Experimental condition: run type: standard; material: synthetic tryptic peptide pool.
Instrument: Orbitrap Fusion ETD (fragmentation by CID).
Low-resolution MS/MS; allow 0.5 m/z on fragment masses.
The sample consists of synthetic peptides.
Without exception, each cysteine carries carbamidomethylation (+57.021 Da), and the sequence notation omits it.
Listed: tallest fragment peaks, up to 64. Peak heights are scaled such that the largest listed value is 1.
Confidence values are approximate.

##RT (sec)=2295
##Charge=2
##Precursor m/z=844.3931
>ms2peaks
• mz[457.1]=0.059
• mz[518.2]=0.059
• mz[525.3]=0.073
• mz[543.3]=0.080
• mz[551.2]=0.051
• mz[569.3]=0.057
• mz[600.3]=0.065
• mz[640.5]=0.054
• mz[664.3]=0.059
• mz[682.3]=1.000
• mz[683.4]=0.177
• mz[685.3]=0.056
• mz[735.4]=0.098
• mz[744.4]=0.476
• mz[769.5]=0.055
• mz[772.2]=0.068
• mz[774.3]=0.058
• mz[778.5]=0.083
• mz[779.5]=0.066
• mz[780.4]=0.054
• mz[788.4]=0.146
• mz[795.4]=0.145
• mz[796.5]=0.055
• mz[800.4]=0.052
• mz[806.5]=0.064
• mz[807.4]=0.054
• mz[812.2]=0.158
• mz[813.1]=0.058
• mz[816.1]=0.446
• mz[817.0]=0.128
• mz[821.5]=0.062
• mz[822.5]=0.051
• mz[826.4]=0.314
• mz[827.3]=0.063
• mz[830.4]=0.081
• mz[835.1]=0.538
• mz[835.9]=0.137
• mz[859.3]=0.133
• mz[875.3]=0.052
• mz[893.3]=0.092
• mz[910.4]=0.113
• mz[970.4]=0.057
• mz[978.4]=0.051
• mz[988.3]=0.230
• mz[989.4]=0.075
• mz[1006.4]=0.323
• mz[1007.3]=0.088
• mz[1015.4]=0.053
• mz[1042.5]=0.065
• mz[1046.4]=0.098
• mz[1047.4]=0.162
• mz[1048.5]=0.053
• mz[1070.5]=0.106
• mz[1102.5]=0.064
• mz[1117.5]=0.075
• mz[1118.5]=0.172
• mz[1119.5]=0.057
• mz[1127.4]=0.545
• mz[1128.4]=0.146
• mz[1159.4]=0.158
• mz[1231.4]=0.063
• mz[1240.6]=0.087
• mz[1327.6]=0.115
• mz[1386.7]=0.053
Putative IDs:
  SICSLGCDLPQTHSL [99%]
Formula: C69H114N20O25S2
Error: +0.7 ppm
Bond coverage: 9 of 14
Fragment assignments: 682.3 = y6; 1127.4 = y10; 835.1 = parent-H2O++; 744.4 = y13++; 1006.4 = b9; 988.3 = b9-H2O; 683.4 = y6 isotope; 1128.4 = y10 isotope; 795.4 = y7; 1327.6 = y12; 910.4 = y8; 1070.5 = y9; 735.4 = b13++ or y13-H2O++; 893.3 = b8; 1007.3 = b9 isotope; 1240.6 = y11; 543.3 = b5-H2O; 989.4 = b9-H2O isotope; 600.3 = b6-H2O; 1231.4 = b11; 457.1 = y4; 796.5 = y7 isotope; 875.3 = b8-H2O; 978.4 = a9